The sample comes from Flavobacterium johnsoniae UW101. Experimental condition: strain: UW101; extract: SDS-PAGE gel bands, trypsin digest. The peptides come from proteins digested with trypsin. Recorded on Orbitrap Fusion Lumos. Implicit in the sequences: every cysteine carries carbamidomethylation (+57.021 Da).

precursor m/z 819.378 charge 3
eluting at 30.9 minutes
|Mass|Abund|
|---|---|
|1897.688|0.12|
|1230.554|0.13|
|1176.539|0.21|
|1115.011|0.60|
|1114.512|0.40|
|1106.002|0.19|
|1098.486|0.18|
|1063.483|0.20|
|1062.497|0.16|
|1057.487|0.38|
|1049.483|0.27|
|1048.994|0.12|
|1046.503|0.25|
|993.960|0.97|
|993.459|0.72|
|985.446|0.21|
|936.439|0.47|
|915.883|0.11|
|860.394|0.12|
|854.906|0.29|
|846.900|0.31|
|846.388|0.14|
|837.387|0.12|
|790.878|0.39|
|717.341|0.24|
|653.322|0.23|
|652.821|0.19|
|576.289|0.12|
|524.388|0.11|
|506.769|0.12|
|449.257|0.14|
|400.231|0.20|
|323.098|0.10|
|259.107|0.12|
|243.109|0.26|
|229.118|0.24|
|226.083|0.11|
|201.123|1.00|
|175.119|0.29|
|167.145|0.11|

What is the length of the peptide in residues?
19 amino acid residues.

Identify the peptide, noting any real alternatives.
DINQNYQFEYEDRNNLPQR
Estimated confidence: secure

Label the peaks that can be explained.
201.123 is a2 | 993.960 is y15^2 M+1 | 993.459 is y15^2 | 1115.011 is y17^2 M+1 | 936.439 is y14^2 | 1114.512 is y17^2 | 790.878 is y12^2 | 1057.487 is y16^2 | 175.119 is y1 | 854.906 is y13^2 | 243.109 is int NQ | 717.341 is y11^2 | 229.118 is b2 | 653.322 is y10^2 M+1 | 400.231 is y3 | 1106.002 is y17-NH3^2 | 652.821 is y10^2 | 846.388 is y13-NH3^2 | 449.257 is y7^2 | 506.769 is y8^2

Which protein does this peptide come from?
YD repeat protein (Fjoh_2667, A5FDH9), residues 378 to 396.

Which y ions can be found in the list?
y1, y3, y7, y8, y10, y11, y12, y13, y14, y15, y16 and y17.

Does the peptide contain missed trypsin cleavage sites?
Uncut after R13; total 1.